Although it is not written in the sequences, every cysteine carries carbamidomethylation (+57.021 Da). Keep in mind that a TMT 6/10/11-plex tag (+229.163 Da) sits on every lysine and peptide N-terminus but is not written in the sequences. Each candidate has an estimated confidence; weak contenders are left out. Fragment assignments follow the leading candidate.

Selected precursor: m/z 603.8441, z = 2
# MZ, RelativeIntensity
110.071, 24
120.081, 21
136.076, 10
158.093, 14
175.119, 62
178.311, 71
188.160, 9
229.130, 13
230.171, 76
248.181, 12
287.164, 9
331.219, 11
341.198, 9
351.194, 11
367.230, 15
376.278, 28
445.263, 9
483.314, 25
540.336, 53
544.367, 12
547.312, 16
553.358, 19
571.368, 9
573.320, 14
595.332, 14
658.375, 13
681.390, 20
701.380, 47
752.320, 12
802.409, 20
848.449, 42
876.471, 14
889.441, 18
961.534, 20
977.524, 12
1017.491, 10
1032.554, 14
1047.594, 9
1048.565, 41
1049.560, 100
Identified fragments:
230.17 → intact tag
175.12 → y1
701.38 → b4
848.45 → b5
120.08 → Imm-F
961.53 → b6
573.32 → b3
876.47 → y7
595.33 → precursor-NH3(2+)
158.09 → y1-NH3
229.13 → y2-NH3
331.22 → b1
445.26 → b2
Candidates:
* TNQQFLAR - near certain, 99%
Mass error: +1.4 ppm
Backbone bonds with an ion: 7 of 7
Observed mass: 1205.674 Da
Order not fixed by the main ion series: none

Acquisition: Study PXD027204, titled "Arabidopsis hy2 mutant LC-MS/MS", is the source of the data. The sample material stems from Arabidopsis thaliana. Experimental condition: strain: Col-4; material: seedlings; genotype: wild type; medium: half-strength Murashige and Skoog, 1% sucrose, agar; fraction: 5. The proteins had been digested by trypsin. For these measurements the instrument was Orbitrap Fusion Lumos and fragmentation was done by HCD.